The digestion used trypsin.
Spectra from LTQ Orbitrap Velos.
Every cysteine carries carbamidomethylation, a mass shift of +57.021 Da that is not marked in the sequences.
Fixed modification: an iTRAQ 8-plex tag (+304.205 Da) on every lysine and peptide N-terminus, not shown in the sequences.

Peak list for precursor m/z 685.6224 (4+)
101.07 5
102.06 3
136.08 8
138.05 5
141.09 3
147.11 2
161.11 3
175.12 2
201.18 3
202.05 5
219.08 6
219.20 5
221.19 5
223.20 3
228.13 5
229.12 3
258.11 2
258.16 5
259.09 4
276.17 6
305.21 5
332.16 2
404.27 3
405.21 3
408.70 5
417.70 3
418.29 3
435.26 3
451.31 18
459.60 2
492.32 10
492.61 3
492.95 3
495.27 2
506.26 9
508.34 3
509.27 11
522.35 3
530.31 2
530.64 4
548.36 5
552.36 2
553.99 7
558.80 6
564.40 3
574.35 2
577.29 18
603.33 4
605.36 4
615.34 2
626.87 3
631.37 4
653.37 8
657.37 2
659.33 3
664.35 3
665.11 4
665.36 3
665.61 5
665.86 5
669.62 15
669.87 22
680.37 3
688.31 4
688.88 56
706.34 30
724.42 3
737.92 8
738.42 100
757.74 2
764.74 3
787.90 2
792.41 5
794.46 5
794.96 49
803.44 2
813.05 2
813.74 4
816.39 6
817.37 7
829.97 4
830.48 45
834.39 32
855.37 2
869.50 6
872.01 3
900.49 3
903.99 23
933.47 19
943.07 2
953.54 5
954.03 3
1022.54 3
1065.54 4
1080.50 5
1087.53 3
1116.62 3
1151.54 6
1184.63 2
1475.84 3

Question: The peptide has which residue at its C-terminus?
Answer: Arginine, symbol R.

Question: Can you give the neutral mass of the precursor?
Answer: Subtract 1.00728 from the m/z and multiply the result by 4: 2738.460 Da.

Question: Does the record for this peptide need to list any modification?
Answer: Yes, report oxidation on M10.

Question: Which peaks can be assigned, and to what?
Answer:
* 101.07 = imm Q
* 102.06 = imm E
* 136.08 = imm Y
* 175.12 = y1+
* 219.08 = internal-AM(+15.99)
* 228.13 = internal-VQ
* 258.16 = y2-H2O+
* 276.17 = y2+
* 405.21 = y3+
* 408.70 = y7-H2O++
* 417.70 = y7++
* 492.32 = b3++
* 506.26 = y4+
* 577.29 = y5+
* 631.37 = b5++
* 669.62 = parent-CH4SO++++
* 669.87 = parent-CH4SO++++ M+1
* 680.37 = b6-NH3++
* 688.88 = b6++
* 706.34 = y6+
* 738.42 = b7++
* 794.96 = b8++
* 816.39 = y7-H2O+
* 817.37 = y7-NH3+
* 830.48 = b9++
* 834.39 = y7+
* 903.99 = b10++
* 933.47 = y8+
* 953.54 = b11++
* 1080.50 = y9+
* 1087.53 = y10-CH4SO+
* 1151.54 = y10+
* 1475.84 = b7+

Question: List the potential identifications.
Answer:
  KFVYDDVIAM(+15.99)VQEATETR, probability 99%

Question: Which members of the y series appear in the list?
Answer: y1, y2, y3, y4, y5, y6, y7, y8, y9 and y10.

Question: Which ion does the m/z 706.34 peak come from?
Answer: What appears at m/z 706.34 is y6+, namely the last 6 residues (EATETR), charge 1+.

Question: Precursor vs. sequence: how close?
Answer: The calculated value is m/z 685.6175, and the resulting error is +7.1 ppm.

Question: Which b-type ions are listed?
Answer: b3, b5, b6, b7, b8, b9, b10 and b11.